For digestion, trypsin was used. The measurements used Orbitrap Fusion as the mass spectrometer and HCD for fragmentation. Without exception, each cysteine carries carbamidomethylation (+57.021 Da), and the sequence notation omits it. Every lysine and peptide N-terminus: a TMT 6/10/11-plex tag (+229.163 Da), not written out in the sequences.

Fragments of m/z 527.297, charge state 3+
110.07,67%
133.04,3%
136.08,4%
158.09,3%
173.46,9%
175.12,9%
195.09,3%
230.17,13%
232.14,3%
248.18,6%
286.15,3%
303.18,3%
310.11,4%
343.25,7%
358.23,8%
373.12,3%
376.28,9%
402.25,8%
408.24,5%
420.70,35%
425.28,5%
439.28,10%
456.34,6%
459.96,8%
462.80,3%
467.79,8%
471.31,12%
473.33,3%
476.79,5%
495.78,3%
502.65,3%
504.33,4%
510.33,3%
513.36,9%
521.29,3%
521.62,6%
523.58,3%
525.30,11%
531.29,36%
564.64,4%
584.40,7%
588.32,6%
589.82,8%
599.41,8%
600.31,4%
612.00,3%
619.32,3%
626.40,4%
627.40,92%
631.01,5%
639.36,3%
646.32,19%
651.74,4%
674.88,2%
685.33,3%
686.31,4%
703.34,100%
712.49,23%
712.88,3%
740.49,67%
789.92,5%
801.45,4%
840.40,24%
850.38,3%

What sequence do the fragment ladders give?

The uncharged mass of the precursor at m/z 527.297 (3+) is 1578.869 Da.

y ions in order from the C-terminus, measured from water plus a proton (19.018):
y1 175.12: +156.10 = R
y2 232.14: +57.02 = G
y3 303.18: +71.04 = A
y4 402.25: +99.07 = V
y5 531.29: +129.04 = E
y6 646.32: +115.03 = a gap consistent with D
y7 703.34: +57.02 = G
y8 840.40: +137.06 = H
What remains between the final y ion and the whole peptide (MH+)? 739.48 = an unassigned stretch

b ions read from the N-terminal end; the starting point is a proton (1.007):
b1 343.25: +342.24 = L/I with the terminal +229.16
b2 456.34: +113.09 = L/I
b3 513.36: +57.02 = G
b4 627.40: +114.04 = N
b5 740.49: +113.09 = L/I

These singly charged ions give only part of the sequence: LLGNLHG<115.03>EVAGR. Any L could be I.

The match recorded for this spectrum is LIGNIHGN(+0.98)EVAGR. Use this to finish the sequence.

N(+0.98) weighs 115.027, for the gap of 115.03.
The whole peptide comes to 1578.868 Da, against 1578.869 measured.

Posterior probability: 99%
What each peak is:
- 110.07: immonium H
- 158.09: y1-NH3
- 175.12: y1
- 195.09: int. HG
- 230.17: intact tag
- 232.14: y2
- 286.15: y3-NH3
- 303.18: y3
- 310.11: int. HGN(+0.98)
- 343.25: b1
- 402.25: y4
- 420.70: y8²⁺
- 439.28: b6²⁺
- 456.34: b2
- 467.79: b7²⁺
- 513.36: b3
- 521.29: prec-H2O³⁺
- 521.62: prec-NH3³⁺
- 525.30: b8²⁺
- 531.29: y5
- 589.82: b9²⁺
- 599.41: a4
- 619.32: y12²⁺
- 627.40: b4
- 639.36: b10²⁺
- 646.32: y6
- 674.88: b11²⁺
- 685.33: y7-H2O
- 686.31: y7-NH3
- 703.34: y7
- 712.49: a5
- 740.49: b5
- 840.40: y8